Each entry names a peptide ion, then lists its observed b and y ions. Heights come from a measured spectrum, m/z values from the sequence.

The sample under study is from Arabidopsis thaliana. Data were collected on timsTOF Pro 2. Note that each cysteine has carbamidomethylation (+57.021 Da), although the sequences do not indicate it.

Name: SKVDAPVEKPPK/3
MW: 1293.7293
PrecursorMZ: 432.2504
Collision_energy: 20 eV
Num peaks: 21
216.134 41 b2+
315.203 16 b3+
341.218 73 y3+
397.742 56 y7++
430.230 52 b4+
433.261 52 y8++
469.313 100 y4+
490.774 71 y9++
501.267 86 b5+
526.293 64 b10++
540.308 52 y10++
574.819 51 b11++
598.320 30 b6+
598.356 52 y5+
697.388 36 b7+
697.424 32 y6+
794.477 33 y7+
826.430 34 b8+
865.514 34 y8+
954.525 47 b9+
980.541 27 y9+

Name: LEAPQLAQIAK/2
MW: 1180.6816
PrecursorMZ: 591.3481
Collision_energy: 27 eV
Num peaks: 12
243.134 83 b2+
314.171 46 b3+
459.293 69 y4+
530.330 88 y5+
643.414 37 y6+
652.366 100 b6+
723.404 79 b7+
771.472 77 y7+
851.462 9 b8+
868.525 55 y8+
939.562 64 y9+
1068.605 50 y10+

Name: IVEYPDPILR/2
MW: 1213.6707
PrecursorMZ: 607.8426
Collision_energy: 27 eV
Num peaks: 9
342.202 49 b3+
498.340 30 y4+
505.266 61 b4+
602.318 39 b5+
613.367 55 y5+
710.420 73 y6+
873.483 22 y7+
1002.525 100 y8+
1101.594 38 y9+

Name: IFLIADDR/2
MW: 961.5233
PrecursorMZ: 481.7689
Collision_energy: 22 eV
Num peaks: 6
261.160 47 b2+
374.244 43 b3+
476.210 32 y4+
589.294 56 y5+
702.378 100 y6+
849.446 36 y7+

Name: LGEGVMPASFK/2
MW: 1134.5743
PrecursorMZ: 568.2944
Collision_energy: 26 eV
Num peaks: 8
357.177 66 b4+
549.303 100 y5+
587.286 59 b6+
680.344 18 y6+
779.412 73 y7+
836.433 72 y8+
965.476 56 y9+
1022.498 70 y10+

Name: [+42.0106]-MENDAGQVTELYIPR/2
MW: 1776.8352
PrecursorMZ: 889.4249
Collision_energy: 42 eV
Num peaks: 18
272.172 55 y2+
303.101 59 b2+
385.256 45 y3+
417.144 42 b3+
532.171 52 b4+
548.319 66 y4+
603.208 88 b5+
660.229 19 b6+
661.403 27 y5+
788.288 44 b7+
790.446 31 y6+
887.356 30 b8+
891.493 100 y7+
988.404 38 b9+
1118.620 54 y9+
1175.642 46 y10+
1246.679 47 y11+
1361.706 35 y12+

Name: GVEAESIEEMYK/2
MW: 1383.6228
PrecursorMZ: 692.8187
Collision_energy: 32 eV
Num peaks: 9
286.140 63 b3+
441.217 68 y3+
570.259 65 y4+
573.251 49 b6+
699.302 62 y5+
812.386 100 y6+
899.418 34 y7+
1028.460 17 y8+
1099.498 59 y9+

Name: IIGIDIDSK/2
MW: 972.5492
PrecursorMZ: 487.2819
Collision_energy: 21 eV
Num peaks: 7
349.172 27 y3+
462.256 23 y4+
577.283 33 y5+
690.367 28 y6+
740.419 33 b7+
747.388 100 y7+
860.472 36 y8+

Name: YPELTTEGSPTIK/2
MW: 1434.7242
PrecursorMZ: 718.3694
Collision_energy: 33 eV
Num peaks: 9
458.297 36 y4+
545.329 100 y5+
602.351 71 y6+
604.298 88 b5+
731.393 66 y7+
832.441 30 y8+
933.489 79 y9+
978.441 29 b9+
1046.573 41 y10+

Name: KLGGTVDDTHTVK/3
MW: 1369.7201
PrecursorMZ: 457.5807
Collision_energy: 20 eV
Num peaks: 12
293.171 100 y5++
484.288 64 y4+
508.256 60 y9++
536.767 87 y10++
565.278 68 y11++
621.820 83 y12++
671.372 41 b7+
700.362 47 y6+
786.399 29 b8+
815.389 11 y7+
914.458 80 y8+
1072.527 41 y10+

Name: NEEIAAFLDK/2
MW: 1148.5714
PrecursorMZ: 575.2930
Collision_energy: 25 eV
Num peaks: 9
373.135 100 b3+
375.224 52 y3+
522.292 72 y4+
593.329 52 y5+
664.366 83 y6+
775.362 66 b7+
777.451 60 y7+
888.446 38 b8+
906.493 88 y8+